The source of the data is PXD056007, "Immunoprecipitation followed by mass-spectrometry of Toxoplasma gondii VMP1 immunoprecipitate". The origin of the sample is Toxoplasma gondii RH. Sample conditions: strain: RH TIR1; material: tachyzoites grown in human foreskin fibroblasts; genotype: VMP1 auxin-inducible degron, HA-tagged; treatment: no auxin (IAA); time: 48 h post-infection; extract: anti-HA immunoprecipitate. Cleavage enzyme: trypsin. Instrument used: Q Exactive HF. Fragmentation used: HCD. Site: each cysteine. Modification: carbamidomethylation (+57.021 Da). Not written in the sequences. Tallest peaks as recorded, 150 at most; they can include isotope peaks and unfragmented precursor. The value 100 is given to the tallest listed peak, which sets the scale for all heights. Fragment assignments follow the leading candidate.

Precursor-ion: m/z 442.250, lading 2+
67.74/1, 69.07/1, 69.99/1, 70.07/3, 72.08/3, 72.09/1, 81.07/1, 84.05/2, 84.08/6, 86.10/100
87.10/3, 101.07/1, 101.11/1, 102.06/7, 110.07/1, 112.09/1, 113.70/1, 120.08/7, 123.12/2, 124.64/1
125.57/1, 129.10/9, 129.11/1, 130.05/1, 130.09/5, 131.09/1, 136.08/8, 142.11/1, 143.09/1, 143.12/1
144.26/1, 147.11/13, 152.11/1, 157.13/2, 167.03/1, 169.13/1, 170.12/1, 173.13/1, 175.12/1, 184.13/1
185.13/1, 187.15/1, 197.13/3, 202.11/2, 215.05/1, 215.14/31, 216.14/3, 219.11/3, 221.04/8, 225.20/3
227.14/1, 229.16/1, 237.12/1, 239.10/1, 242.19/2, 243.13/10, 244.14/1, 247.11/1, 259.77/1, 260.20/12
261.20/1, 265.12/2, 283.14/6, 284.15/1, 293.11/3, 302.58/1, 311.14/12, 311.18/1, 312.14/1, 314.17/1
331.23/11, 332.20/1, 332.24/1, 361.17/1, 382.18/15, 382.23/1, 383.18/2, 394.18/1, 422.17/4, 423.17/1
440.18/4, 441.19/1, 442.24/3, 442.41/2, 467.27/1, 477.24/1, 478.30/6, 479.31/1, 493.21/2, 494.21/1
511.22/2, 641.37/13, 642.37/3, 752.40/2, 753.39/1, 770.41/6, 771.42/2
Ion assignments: 147.11 y1, 260.20 y2, 331.23 y3, 478.30 y4, 641.37 y5, 770.41 y6, 243.13 b2, 129.10 y1-H2O, 130.09 y1-NH3, 242.19 y2-H2O, 752.40 y6-H2O, 215.14 a2, 157.13 internal-AL-CO, 185.13 internal-AL, 219.11 internal-FA, 265.12 internal-EY-CO, 283.14 internal-YF-CO, 293.11 internal-EY, 311.14 internal-YF, 332.20 internal-FAL, 382.18 internal-YFA, 422.17 internal-EYF-H2O, 440.18 internal-EYF, 511.22 internal-EYFA, 84.05 E-H2O immonium, 84.08 K-NH3 immonium, 86.10 L/I immonium, 101.11 K immonium, 102.06 E immonium, 120.08 F immonium, 136.08 Y immonium, 87.10 L/I immonium isotope, 131.09 y1-NH3 isotope, 216.14 a2 isotope, 244.14 b2 isotope, 261.20 y2 isotope, 284.15 internal-YF-CO isotope, 312.14 internal-YF isotope, 332.24 y3 isotope, 383.18 internal-YFA isotope, 423.17 internal-EYF-H2O isotope, 441.19 internal-EYF isotope, 479.31 y4 isotope, 642.37 y5 isotope
Leading candidate: LEYFALK
Probability correct: 99%
Molecular formula: C44H66N8O11
Theoretical neutral mass: 882.4851 Da
Share of listed intensity explained: 84%
Bond coverage: 6 of 6
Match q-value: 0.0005
Protein match: Rhoptry protein ROP5 (TGVEG_442220, V4Z6U8)
Location: 257-263
Protein's organism: Toxoplasma gondii
Precursor neutral mass: 882.485 Da
Order taken from the database: none